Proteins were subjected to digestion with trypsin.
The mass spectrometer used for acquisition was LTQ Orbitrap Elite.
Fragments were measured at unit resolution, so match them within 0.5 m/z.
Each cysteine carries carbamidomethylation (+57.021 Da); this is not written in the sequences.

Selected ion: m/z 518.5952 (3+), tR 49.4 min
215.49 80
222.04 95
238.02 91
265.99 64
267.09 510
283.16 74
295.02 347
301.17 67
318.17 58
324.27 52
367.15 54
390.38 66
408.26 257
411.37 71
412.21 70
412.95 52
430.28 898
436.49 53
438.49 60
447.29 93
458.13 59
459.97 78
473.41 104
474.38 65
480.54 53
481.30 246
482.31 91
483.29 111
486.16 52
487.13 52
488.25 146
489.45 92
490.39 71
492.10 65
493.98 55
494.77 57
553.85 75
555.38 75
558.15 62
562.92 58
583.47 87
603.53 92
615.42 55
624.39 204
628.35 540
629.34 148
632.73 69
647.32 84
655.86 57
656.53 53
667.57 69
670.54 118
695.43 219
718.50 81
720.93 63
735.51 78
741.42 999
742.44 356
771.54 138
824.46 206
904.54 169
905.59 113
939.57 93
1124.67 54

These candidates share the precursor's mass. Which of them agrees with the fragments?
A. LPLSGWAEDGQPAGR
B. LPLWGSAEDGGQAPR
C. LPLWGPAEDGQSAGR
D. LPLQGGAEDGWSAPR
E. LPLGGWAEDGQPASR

Chosen: E (LPLGGWAEDGQPASR).

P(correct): 99%
Interpreted peaks: 324.27 b3, 412.95 b8^2+, 430.28 y4, 553.85 b11-H2O^2+, 562.92 b11^2+, 615.42 y6, 624.39 b6, 695.43 b7, 720.93 y14^2+, 824.46 b8, 939.57 b9, 1124.67 b11